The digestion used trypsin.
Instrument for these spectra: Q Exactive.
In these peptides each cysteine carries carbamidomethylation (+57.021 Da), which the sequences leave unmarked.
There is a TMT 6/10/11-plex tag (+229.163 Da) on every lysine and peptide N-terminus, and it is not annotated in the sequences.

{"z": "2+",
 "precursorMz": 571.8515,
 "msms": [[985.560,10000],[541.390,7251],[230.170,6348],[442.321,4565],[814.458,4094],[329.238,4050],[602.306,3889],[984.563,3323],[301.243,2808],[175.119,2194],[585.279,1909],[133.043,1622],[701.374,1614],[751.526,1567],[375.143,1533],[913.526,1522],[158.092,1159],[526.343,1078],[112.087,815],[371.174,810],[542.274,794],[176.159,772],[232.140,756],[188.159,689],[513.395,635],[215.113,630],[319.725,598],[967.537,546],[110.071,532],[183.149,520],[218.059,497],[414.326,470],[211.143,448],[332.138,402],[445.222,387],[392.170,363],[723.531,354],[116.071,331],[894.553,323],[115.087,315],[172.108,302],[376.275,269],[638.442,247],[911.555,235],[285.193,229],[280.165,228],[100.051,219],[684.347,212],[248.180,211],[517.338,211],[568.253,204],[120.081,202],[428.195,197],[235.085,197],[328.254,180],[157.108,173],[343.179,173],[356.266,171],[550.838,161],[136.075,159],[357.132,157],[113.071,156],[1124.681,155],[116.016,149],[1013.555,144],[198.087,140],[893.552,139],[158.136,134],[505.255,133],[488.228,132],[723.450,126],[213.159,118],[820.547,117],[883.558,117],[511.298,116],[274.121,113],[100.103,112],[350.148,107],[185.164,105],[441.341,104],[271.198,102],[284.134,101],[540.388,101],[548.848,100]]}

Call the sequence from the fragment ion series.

A neutral mass of 1141.688 Da follows from the precursor at m/z 571.8515 with charge 2+.

y series, read from the C-terminus, starting from water plus a proton (19.018):
y1 175.119: +156.101 = R
y2 232.140: +57.021 = G
y3 392.170: +160.030 = C(+57.02)
y4 505.255: +113.085 = L/I
y5 602.306: +97.051 = P
y6 701.374: +99.068 = V
y7 814.458: +113.084 = L/I
Whole peptide (MH+) minus the last y ion: 328.24 = V with the terminal +229.16

b series, read from the N-terminus, starting from a proton (1.007):
b1 329.238: +328.231 = V with the terminal +229.16
b2 442.321: +113.083 = L/I
b3 541.390: +99.069 = V
b4 638.442: +97.052 = P
b5 751.526: +113.084 = L/I
b6 911.555: +160.029 = C(+57.02)
Final b -> MH+ less water: 213.13 = possibly G + R, or N + V

It matches VLVPLCGR, which is 1141.684 Da by calculation. These steps cannot tell L from I.

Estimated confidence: 99%
Fragment assignments: y1 = 175.119 | y2 = 232.140 | y3 = 392.170 | y4 = 505.255 | y5 = 602.306 | y6 = 701.374 | y7 = 814.458 | b1 = 329.238 | b2 = 442.321 | b3 = 541.390 | b4 = 638.442 | b5 = 751.526 | b6 = 911.555 | y1-H2O = 157.108 | y1-NH3 = 158.092 | y2-NH3 = 215.113 | y3-NH3 = 375.143 | y4-NH3 = 488.228 | y5-NH3 = 585.279 | y6-NH3 = 684.347 | b6-H2O = 893.552 | a1 = 301.243 | a2 = 414.326 | a3 = 513.395 | a5 = 723.531 | a6 = 883.558 | internal PL-CO = 183.149 | internal LV-CO = 185.164 | internal PL = 211.143 | internal LV = 213.159 | internal CG = 218.059 | internal LC = 274.121 | internal PLC = 371.174 | internal PLCG = 428.195 | Imm-R-NH3 = 112.087 | Imm-C(cam) = 133.043 | intact tag = 230.170